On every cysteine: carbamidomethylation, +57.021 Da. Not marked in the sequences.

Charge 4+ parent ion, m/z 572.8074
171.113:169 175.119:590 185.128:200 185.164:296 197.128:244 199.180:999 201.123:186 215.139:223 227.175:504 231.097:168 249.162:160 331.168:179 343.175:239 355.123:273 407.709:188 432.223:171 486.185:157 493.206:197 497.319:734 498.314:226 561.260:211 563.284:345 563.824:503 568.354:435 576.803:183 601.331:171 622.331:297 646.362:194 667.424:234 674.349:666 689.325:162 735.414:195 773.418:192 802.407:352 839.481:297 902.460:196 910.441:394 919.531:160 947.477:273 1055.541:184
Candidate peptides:
  IIAPPERDMLPSEGDVAPPKR | 0.90
Modified residues: none
Formula: C100H166N28O31S
Monoisotopic mass: 2287.1995 Da
Precursor mass error: +0.5 ppm
Intensity explained: 41%
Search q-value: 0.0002
Source protein: Capping protein inhibiting regulator of actin like (Cracdl, E9Q3M9)
Position in protein: 477-497
Observed mass: 2287.200 Da
Order not fixed by the main ion series: A3-P4, P5-L10, S12-D15, P18-K20
Peak annotations:
171.11 → VA internal
175.12 → y1
185.13 → IA internal
199.18 → a2
227.18 → b2
249.16 → y4(2+)
486.19 → PSEGD internal
497.32 → y4
568.35 → y5
576.80 → y11(2+)
667.42 → y6
947.48 → y17(2+)
1055.54 → y10

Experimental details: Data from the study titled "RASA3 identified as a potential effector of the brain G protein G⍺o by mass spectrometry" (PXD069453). This one is from Mus musculus. Experimental condition: material: whole brain lysate immunoprecipitate; treatment: anti-Gαo IP, GTPγS; dose: 100 µM nucleotide; extract: gel plug in-gel tryptic digest. Proteins were cut into peptides with trypsin. Fragmentation: HCD; instrument: Q Exactive Plus.